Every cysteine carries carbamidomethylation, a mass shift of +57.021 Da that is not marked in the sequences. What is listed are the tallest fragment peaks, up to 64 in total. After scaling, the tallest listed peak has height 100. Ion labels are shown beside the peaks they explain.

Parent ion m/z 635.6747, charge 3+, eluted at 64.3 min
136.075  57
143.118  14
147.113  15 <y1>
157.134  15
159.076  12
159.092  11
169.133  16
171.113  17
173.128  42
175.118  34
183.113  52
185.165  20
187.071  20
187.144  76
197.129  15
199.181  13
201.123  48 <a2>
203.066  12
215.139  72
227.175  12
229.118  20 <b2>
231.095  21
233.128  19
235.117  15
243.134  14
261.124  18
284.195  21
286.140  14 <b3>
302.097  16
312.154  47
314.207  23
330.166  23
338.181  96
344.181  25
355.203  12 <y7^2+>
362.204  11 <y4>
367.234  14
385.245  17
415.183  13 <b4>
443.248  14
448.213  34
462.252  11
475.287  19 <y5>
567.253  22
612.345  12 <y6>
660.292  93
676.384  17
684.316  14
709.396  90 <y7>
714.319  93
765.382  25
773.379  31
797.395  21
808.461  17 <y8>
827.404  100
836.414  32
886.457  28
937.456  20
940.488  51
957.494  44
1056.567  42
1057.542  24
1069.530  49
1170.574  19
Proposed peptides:
1) IDGELQADAALVPHIGASK 0.90
Mods: none | Elemental formula: C83H137N23O28 | Theoretical neutral mass: 1904.0003 Da | Explained intensity: 14% | Bonds covered: 9 of 18 | Observed mass: 1904.002 Da

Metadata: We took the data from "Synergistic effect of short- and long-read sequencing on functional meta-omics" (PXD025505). Recorded for this sample: organism: human gut metagenome; material: feces; clinical group: healthy; extract: protein fraction from sequential DNA/RNA/protein extraction, in-gel tryptic digest. The protease here was trypsin. MS instrument: Q Exactive HF.